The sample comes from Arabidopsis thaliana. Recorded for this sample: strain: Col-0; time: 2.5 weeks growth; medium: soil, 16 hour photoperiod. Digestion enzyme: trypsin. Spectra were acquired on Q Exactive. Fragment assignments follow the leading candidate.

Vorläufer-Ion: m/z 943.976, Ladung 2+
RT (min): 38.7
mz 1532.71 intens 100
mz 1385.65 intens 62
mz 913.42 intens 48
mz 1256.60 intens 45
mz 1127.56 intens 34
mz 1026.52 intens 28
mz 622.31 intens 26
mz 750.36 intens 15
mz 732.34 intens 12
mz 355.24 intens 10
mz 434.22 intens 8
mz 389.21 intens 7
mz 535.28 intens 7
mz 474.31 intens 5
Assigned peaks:
| m/z | ion |
|---|---|
| 434.22 | y4 |
| 622.31 | y6 |
| 750.36 | y7 |
| 913.42 | y8 |
| 1026.52 | y9 |
| 1127.56 | y10 |
| 1256.60 | y11 |
| 1385.65 | y12 |
| 1532.71 | y13 |
| 355.24 | b4 |
ID: GAILFEETLYQSTTEGK (confidence 99%)
Mods: none | Theoretical neutral mass: 1885.9309 Da | Backbone bonds with an ion: 9 of 16 | Termini: one end was not made by the enzyme